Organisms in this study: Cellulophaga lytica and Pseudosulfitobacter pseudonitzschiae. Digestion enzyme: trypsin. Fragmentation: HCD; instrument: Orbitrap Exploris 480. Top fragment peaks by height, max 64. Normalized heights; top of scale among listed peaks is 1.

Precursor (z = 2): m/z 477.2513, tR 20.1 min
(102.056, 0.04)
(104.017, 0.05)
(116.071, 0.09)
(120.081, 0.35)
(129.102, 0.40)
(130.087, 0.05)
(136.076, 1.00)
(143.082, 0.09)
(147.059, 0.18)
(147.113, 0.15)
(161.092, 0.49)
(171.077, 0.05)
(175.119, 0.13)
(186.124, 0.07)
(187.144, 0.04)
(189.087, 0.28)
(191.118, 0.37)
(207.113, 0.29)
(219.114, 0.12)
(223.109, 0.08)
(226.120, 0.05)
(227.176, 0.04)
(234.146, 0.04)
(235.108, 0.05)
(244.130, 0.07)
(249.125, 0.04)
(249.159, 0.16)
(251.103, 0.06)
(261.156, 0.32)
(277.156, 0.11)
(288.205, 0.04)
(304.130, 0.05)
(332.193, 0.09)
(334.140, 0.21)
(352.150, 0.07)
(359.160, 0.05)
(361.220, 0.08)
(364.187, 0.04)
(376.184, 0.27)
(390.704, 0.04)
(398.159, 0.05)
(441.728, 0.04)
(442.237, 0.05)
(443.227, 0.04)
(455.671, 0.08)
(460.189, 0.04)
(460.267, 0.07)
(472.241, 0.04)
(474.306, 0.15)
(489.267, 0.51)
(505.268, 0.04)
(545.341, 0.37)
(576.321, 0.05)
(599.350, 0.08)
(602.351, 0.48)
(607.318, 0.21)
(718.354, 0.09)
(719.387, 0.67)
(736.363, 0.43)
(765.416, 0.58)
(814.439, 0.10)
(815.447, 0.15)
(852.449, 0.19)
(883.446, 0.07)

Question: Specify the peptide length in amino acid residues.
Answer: It has 8 residues.

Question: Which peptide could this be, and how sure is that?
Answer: TSYLLDNK
Chance of being right: 99%

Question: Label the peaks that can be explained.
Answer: y1-H2O 129.102, y1-NH3 130.087, immonium Y 136.076, y1 147.113, a2 161.092, b2-H2O 171.077, b2 189.087, int SY-CO 223.109, int LL 227.176, y2-NH3 244.130, int YL-CO 249.159, int SY 251.103, y2 261.156, int YL 277.156, b3-H2O 334.140, b3 352.150, y3-NH3 359.160, int SYL 364.187, y3 376.184, y4-NH3 472.241, y4 489.267, int YLLD 505.268, y5 602.351, y6 765.416, y7 852.449